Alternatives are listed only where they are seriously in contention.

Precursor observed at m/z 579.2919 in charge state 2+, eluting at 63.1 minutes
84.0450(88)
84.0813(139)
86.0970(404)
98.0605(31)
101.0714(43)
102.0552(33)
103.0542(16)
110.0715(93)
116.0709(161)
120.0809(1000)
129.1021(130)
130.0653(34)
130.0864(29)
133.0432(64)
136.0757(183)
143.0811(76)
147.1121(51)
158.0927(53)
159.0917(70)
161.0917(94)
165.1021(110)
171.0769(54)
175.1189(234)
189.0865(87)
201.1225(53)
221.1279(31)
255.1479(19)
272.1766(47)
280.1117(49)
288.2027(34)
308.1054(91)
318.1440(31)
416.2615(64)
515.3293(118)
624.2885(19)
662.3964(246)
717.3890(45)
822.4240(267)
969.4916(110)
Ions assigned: immonium Q-NH3 = 84.05; immonium L/I = 86.10; immonium Q = 101.07; immonium F = 120.08; immonium C(cam) = 133.04; y1-NH3 = 158.09; a2 = 161.09; b2-H2O = 171.08; y1 = 175.12; b2 = 189.09; FC[+57.0215]-CO internal = 280.11; y2 = 288.20; FC[+57.0215] internal = 308.11; b3-H2O = 318.14; y3 = 416.26; y4 = 515.33; y5 = 662.40; y6 = 822.42; y7 = 969.49
Candidate peptides:
1. STFC[+57.0215]FVQLR	0.99
Modified residues: carbamidomethylation on C4 | Calculated mass: 1156.5699 Da | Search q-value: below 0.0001

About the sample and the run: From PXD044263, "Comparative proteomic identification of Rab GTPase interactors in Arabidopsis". The sample was taken from Arabidopsis thaliana. Experimental condition: strain: Col-0; material: roots; treatment: naphthyl acetic acid; dose: 5 µM; time: 3 days after treatment (17 days growth); medium: 0.3x Murashige and Skoog, 1% sucrose, liquid; extract: anti-GFP co-immunoprecipitation of crosslinked microsomes. Proteolytic enzyme: trypsin. Recorded on Q Exactive.